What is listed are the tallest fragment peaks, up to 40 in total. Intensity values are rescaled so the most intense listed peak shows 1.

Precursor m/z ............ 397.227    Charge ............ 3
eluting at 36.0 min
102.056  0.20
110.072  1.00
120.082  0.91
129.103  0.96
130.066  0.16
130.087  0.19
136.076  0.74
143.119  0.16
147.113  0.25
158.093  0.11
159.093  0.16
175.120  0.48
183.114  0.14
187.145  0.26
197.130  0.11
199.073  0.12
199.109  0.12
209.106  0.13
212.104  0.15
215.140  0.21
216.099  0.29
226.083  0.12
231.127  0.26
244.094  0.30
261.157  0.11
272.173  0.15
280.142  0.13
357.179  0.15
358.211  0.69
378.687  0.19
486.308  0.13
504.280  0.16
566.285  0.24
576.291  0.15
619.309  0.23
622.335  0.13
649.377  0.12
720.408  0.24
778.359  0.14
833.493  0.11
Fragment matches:
102.056 Imm-E
129.103 y1-H2O
130.087 y1-NH3
136.076 Imm-Y
147.113 y1
261.157 y2
357.179 b3
358.211 y3
486.308 y4
720.408 y6
833.493 y7
Proposed sequence: LNELAYKPNK (almost certain, 99%)
PTMs: none; Molecular formula: C54H88N14O16; Calculated mass: 1188.6503 Da; Explained intensity: 35%; Backbone bonds with an ion: 6 of 9; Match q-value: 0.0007; Protein match: Cytochrome c oxidase subunit (COX13, Q5ALV9); Location: 24-33; Organism: Candida albicans; Neutral mass: 1188.659 Da; Peptide ends: one end was not made by the enzyme

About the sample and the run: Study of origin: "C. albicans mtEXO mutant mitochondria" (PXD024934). Organism(s): Candida albicans. Sample conditions: material: isolated mitochondria; extract: FASP trypsin digest. Proteolysis: trypsin. The measurements used LTQ Orbitrap Elite as the mass spectrometer and HCD for fragmentation.